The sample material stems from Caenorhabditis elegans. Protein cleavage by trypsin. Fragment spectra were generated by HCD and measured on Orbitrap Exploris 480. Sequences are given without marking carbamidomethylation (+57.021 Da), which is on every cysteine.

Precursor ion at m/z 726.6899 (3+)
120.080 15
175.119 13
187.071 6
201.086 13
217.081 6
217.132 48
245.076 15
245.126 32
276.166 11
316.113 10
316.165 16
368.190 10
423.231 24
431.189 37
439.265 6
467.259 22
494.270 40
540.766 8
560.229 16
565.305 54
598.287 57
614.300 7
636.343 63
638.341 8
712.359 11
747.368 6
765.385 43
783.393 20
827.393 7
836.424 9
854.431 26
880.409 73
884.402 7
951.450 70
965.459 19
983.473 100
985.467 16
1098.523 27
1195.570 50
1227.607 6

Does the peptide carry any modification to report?
No, there is none to report.

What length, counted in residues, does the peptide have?
It contains 23 residues.

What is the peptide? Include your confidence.
VGPGGVSTGAAEPFADEAAAFTR [99%]

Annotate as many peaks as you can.
imm. F (120.080) | y1 (175.119) | int. AD (187.071) | int. AE (201.086) | int. DE-CO (217.081) | int. PF-CO (217.132) | int. DE (245.076) | int. PF (245.126) | y2 (276.166) | int. ADE (316.113) | int. PFA (316.165) | b5 (368.190) | y3 (423.231) | int. PFAD (431.189) | a6 (439.265) | b6 (467.259) | y4 (494.270) | int. PFADE (560.229) | y5 (565.305) | y11^2 (598.287) | y6 (636.343) | b9 (712.359) | y7-H2O (747.368) | y7 (765.385) | b10 (783.393) | b11-H2O (836.424) | b11 (854.431) | y8 (880.409) | y9 (951.450) | b12-H2O (965.459) | b12 (983.473) | y10 (1098.523) | y11 (1195.570) | b14 (1227.607)

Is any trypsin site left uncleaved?
Zero missed sites.

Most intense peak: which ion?
m/z 983.473 is b12: the first 12 residues (VGPGGVSTGAAE), charge 1+.

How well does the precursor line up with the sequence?
Theory gives m/z 726.6869; the error is then +4.1 ppm.

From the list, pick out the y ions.
y1, y2, y3, y4, y5, y6, y7, y8, y9, y10 and y11.